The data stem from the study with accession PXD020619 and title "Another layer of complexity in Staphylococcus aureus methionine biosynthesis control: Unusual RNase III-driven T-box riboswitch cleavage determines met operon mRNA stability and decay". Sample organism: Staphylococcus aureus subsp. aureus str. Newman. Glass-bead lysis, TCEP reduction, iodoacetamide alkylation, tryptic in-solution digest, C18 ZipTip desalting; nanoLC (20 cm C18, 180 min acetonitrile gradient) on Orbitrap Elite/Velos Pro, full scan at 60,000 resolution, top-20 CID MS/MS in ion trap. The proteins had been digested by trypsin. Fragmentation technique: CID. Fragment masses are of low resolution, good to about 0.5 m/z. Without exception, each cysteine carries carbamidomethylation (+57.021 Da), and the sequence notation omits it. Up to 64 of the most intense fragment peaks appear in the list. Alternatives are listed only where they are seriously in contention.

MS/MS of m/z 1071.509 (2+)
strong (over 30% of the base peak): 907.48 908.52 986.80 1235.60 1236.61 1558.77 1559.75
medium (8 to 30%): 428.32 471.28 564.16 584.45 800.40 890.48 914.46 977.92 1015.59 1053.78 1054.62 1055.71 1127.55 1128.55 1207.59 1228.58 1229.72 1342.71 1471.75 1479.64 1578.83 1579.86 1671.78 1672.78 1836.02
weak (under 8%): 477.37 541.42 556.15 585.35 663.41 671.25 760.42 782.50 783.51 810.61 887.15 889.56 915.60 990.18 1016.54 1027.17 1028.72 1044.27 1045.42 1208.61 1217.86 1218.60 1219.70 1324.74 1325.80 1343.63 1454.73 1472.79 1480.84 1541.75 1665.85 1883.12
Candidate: VAHYISENTGYPFVSSENK
Assignment confidence: very high
PTMs: none
Chemical formula: C96H140N24O32
Monoisotopic mass: 2141.0065 Da
Share of listed intensity explained: 84%
Bond coverage: 12 of 18
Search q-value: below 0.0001
Source protein: Fumarate hydratase class II (fumC, P64172)
Location: 244-262
Organism: Staphylococcus aureus
Fragment assignments: {"907.48": "y8", "1235.60": "b11", "986.80": "y17^2", "1558.77": "y14", "1236.61": "b11 M+1", "1559.75": "y14 M+1", "908.52": "y8 M+1", "1578.83": "b14", "1127.55": "y10", "1342.71": "y12", "584.45": "b5", "564.16": "y5 or y10^2", "1671.78": "y15", "1015.59": "b9", "1228.58": "y11", "1672.78": "y15 M+1", "1471.75": "y13", "1579.86": "b14 M+1", "1229.72": "y11 M+1", "914.46": "b8", "800.40": "b7", "1207.59": "a11", "1128.55": "y10 M+1", "1479.64": "b13", "890.48": "y8-NH3", "471.28": "b4", "782.50": "b7-H2O", "1343.63": "y12 M+1", "671.25": "b6", "663.41": "y6", "1541.75": "y14-NH3", "1472.79": "y13 M+1", "1016.54": "b9 M+1", "1665.85": "b15", "810.61": "y7", "1480.84": "b13 M+1", "1218.60": "b11-NH3", "783.51": "b7-H2O M+1", "889.56": "y8-H2O", "1324.74": "y12-H2O", "1325.80": "y12-H2O M+1", "585.35": "b5 M+1", "477.37": "y4", "1454.73": "y13-NH3", "915.60": "b8 M+1"}